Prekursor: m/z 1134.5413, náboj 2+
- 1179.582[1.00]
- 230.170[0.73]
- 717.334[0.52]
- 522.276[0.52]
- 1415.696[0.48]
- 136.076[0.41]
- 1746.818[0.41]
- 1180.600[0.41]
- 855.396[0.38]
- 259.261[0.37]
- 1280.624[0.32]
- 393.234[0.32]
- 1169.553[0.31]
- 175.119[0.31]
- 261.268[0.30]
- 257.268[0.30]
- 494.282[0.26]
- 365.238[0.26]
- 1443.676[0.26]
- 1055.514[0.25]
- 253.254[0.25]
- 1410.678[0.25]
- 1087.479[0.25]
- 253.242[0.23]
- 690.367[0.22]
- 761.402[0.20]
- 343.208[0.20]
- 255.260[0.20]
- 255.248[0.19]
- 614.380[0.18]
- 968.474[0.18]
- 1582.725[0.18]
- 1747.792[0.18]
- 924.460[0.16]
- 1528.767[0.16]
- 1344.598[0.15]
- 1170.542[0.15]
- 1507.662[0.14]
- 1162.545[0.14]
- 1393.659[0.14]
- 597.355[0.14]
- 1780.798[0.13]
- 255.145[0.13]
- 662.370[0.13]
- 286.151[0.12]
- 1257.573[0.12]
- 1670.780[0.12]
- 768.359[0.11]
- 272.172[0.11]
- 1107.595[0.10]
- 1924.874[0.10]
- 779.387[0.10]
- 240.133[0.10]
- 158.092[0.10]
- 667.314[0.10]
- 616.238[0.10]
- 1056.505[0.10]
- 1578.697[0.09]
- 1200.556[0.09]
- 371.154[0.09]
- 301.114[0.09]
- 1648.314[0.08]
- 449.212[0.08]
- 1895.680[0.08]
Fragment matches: 175.119: y1, 272.172: y2, 343.208: y3, 717.334: y6, 1087.479: y10, 1200.556: y11, 1257.573: y12, 1344.598: y13, 1507.662: y14, 1578.697: y15, 1746.818: y17, 393.234: b1, 522.276: b2, 690.367: b4, 761.402: b5, 924.460: b6, 158.092: y1-NH3, 255.145: y2-NH3, 365.238: a1, 494.282: a2, 662.370: a4, 240.133: int. PAA, 301.114: int. ADN, 371.154: int. PSAD, 616.238: int. PSADNM, 136.076: Imm-Y, 230.170: cleaved tag
Peptide candidates:
1. [+229.1629]-YEPAAYSGLPSADNMEAPR [secure, 99%]
Calculated monoisotopic mass: 2267.0731 Da | Matched intensity: 43% | Bond coverage: 12 of 18 | Organism: Mytilus galloprovincialis | Observed mass: 2267.068 Da
Probably co-isolated: [+229.1629]-RLDAYSEDTYINM[+15.9949]GDQLNSISTNSYQR [z=3] - 614.380: b3, 667.314: y5, 768.359: y6, 855.396: y7, 968.474: y8, 1055.514: y9, 1169.553: y10, 1179.582: b8, 1280.624: b9

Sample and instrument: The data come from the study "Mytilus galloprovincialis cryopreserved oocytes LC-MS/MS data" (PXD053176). Source species: Mytilus galloprovincialis. Recorded for this sample: material: oocytes; multiplexed conditions: seawater control, DMSO 1.5 M, ethylene glycol 1.5 M, each cryoprotectant with flash freezing or monitored slow freezing; fraction: 3. Protein digestion was performed with trypsin. Instrument for these spectra: LTQ Orbitrap Elite.